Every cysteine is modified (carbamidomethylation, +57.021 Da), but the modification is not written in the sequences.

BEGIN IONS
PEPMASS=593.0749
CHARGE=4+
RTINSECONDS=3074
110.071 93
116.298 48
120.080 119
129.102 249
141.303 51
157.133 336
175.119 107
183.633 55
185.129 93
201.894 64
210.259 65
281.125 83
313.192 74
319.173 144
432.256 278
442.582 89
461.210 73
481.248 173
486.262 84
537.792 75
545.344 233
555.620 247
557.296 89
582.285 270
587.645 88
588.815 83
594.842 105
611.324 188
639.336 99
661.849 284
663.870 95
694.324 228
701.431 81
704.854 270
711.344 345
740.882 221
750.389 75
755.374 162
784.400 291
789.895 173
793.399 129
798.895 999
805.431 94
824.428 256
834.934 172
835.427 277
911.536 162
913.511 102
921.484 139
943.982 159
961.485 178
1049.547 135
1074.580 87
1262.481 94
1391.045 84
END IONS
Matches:
1. KILQAFPDMHNSNISKILGSR	fairly high
Modifications: none | Formula: C104H173N31O30S | Calculated mass: 2368.2685 Da | Error: +0.8 ppm | Intensity explained: 22% | Bond coverage: 9 of 20 | Measured neutral mass: 2368.270 Da
Ions assigned: 110.07 immonium H; 120.08 immonium F; 175.12 y1; 319.17 y3; 432.26 y4; 442.58 y12^3; 486.26 y13^3; 545.34 y5; 588.82 precursor-NH3^4; 594.84 y11^2; 639.34 b11-H2O^2; 701.43 b6; 834.93 y15^2; 913.51 b8; 943.98 y17^2

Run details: The sample derives from Homo sapiens. Sample conditions: strain: HAP1; material: cells; genotype: ADO knockout, transfected with JUNB-FLAG plasmid; health: chronic myelogenous leukemia derived cell line; treatment: non-targeting control siRNA; dose: 25 nM siRNA; medium: IMDM; extract: JUNB-FLAG immunoprecipitation (Flag-Trap), Arg-C digest. Spectra were acquired by HCD fragmentation; the instrument was Orbitrap Eclipse.